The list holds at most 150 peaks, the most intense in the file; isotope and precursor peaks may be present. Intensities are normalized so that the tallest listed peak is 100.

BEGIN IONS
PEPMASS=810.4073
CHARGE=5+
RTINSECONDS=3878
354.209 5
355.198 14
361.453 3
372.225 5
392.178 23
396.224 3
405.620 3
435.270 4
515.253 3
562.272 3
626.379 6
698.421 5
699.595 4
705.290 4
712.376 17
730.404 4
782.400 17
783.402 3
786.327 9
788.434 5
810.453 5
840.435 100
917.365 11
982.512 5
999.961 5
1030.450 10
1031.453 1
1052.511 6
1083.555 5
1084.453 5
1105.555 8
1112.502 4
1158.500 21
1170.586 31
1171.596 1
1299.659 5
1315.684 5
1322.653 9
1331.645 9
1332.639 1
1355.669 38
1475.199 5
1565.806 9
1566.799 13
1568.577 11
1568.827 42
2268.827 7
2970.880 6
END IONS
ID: AILHNYQPDKDDNTMLQIIATSPLGQSTSIC(+57.02)HIQPK
Match probability: 0.90
Competing matches: none found
Molecular formula: C175H283N49O57S2 | Mass error: -4.8 ppm | Intensity explained: 52% | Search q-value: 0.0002 | Order not fixed by the main ion series: A1-H4, N5-Y6, P8-D9, K10-S22, P23-L24, G25-Q26, S29-I30, C31-I33, Q34-K36
Assignments: y3-NH3 355.20, y3 372.23, PLGQ internal 396.22, b4 435.27, b6 712.38, y6 782.40, y6 M+1 783.40, b7 840.44, y8 982.51, b9 1052.51, y9 1083.56, y10 1170.59, y10 M+1 1171.60, y12 1355.67, y14 1565.81, y14 M+1 1566.80

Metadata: The sample was prepared from Schistosoma mansoni. Recorded for this sample: material: esophageal fragment; time: adult, 45 days after mouse infection. Proteolysis was carried out with trypsin.